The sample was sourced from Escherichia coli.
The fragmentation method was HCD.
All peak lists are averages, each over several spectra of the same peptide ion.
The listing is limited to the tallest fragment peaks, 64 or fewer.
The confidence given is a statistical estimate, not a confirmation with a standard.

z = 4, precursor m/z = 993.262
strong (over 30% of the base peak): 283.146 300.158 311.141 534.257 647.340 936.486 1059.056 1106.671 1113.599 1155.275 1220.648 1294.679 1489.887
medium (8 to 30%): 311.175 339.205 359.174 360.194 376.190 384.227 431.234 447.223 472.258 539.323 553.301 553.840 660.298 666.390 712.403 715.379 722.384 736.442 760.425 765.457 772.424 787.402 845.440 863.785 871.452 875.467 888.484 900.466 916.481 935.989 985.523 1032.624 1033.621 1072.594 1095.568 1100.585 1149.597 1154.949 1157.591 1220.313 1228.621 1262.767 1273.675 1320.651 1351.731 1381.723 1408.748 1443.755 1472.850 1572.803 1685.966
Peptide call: YFPVYANDGKLLPN(+0.98)FIFVANIESKDPQQIISGNEK
Est. probability: 65%
Other contenders: YFPVYAN(+0.98)DGKLLPNFIFVANIESKDPQQIISGNEK (prob. 35%)
Same sequence; the site is what is uncertain.
Protein's organism: Escherichia coli
Annotated peaks, assuming the first: 283.146 is a(2) | 1113.599 is y(10) | 1220.648 is y(33)³⁺ | 1155.275 is y(31)³⁺ | 534.257 is y(5) | 1059.056 is y(19)²⁺ | 311.141 is b(2) | 936.486 is y(17)²⁺+i | 647.340 is y(6) | 1228.621 is y(11) | 935.989 is y(17)²⁺ | 900.466 is y(16)²⁺ | 985.523 is y(18)²⁺ | 360.194 is int. PVY | 1572.803 is y(14) | 760.425 is y(7) | 1443.755 is y(13) | 1351.731 is y(24)²⁺ | 888.484 is y(8) | 376.190 is int. N(+0.98)FI | 447.223 is y(4) | 660.298 is int. PVYAND | 722.384 is y(13)²⁺ | 1381.723 is b(12) | 431.234 is int. PVYA | 871.452 is y(8)-NH3 | 863.785 is y(23)³⁺